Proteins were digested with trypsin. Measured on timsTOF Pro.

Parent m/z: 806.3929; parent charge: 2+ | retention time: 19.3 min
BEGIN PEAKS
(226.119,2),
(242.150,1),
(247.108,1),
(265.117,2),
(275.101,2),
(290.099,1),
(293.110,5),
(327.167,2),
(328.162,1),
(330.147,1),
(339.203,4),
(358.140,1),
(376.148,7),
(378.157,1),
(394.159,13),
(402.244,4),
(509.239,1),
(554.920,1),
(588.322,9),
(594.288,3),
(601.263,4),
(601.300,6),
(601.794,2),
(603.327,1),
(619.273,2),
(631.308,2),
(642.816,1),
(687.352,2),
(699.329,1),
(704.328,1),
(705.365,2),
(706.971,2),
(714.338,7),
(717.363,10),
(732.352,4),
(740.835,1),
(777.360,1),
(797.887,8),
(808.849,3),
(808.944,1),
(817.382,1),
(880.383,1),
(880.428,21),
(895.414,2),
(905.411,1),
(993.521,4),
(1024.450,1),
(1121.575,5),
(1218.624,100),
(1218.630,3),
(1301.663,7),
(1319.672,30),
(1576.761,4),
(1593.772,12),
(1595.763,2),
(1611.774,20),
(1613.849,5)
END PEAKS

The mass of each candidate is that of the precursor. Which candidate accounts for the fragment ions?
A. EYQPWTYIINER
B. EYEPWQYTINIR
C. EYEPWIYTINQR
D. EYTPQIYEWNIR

Candidate D.

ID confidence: firm
Peaks accounted for: int. PQ at 226.119; int. QI at 242.150; a2 at 265.117; b2-H2O at 275.101; b2 at 293.110; int. TPQ at 327.167; int. PQI at 339.203; b3-H2O at 376.148; b3 at 394.159; y3 at 402.244; y4 at 588.322; b5-H2O at 601.263; y9-NH3 2+ at 601.300; b5 at 619.273; int. PQIYE at 631.308; b6-H2O at 714.338; y5 at 717.363; b6 at 732.352; parent-NH3 2+ at 797.887; int. PQIYEW at 817.382; y6 at 880.428; b7 at 895.414; y7 at 993.521; b8 at 1024.450; y8 at 1121.575; y9 at 1218.624; y10-H2O at 1301.663; y10 at 1319.672; parent at 1611.774